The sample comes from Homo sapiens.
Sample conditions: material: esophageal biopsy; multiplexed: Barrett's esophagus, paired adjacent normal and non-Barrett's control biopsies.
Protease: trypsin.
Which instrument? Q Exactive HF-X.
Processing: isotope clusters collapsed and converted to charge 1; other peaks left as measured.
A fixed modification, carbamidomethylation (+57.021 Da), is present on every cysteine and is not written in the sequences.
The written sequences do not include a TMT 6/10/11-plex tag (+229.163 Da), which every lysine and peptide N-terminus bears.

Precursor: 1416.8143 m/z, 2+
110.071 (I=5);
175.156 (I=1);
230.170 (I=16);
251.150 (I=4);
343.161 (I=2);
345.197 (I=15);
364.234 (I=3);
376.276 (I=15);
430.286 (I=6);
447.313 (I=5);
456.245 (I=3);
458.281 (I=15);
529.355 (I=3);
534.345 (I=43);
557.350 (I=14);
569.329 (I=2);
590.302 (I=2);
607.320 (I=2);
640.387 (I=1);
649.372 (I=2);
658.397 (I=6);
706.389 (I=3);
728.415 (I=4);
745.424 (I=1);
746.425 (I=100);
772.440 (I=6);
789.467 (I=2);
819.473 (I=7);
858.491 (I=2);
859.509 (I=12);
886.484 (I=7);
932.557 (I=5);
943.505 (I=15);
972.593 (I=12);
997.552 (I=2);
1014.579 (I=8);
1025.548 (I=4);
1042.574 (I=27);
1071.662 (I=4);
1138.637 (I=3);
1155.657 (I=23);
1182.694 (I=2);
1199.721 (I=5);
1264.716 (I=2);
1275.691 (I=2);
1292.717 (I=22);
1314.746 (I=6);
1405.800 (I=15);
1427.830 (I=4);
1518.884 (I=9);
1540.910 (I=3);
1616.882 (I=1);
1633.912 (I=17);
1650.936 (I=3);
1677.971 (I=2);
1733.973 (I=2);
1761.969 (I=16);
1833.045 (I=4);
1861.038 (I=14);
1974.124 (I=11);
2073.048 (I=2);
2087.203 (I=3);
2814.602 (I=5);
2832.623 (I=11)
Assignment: DIVTNNGVIHLIDQVLIPDSAK
Conf.: 0.99
Modifications: only the fixed ones
Elemental formula: C121[13C]8H216N30[15N]2O38
Monoisotopic mass: 2831.6162 Da
Precursor error: -0.8 ppm
Cleavages seen: 21 of 21
Protein match: Periostin (POSTN, Q15063)
Residues: 350-371
Peaks accounted for: 746.425 = y_5+, 534.345 = y_3+, 1042.574 = b_8+, 1155.657 = b_9+, 1292.717 = b_10+, 1633.912 = b_13+, 1761.969 = b_14+, 230.170 = cleaved tag, 458.281 = b_2+, 1405.800 = b_11+, 943.505 = b_7+, 376.276 = y_1+, 345.197 = b_1+, 1861.038 = b_15+, 557.350 = b_3+, 859.509 = y_6+, 972.593 = y_7+, 2832.623 = precursor+, 1974.124 = b_16+, 1518.884 = b_12+, 1014.579 = a_8+, 886.484 = b_6+, 1314.746 = y_10+, 430.286 = a_2+, 658.397 = b_4+, 772.440 = b_5+, 447.313 = y_2+, 1199.721 = y_9+, 110.071 = imm(H), 1071.662 = y_8+, 1833.045 = a_15+, 728.415 = y_5-H2O+, 1427.830 = y_11+, 1025.548 = b_8-NH3+, 251.150 = int(IH), 1138.637 = y_19++, 2087.203 = b_17+, 1540.910 = y_12+, 529.355 = a_3+, 364.234 = int(IHL), 456.245 = int(IDQV), 1275.691 = b_10-NH3+, 1182.694 = y_9-NH3+, 1264.716 = a_10+, 1677.971 = y_13+, 1733.973 = a_14+, 343.161 = int(DQV), 858.491 = a_6+, 649.372 = y_4+, 640.387 = b_4-H2O+, 1616.882 = b_13-NH3+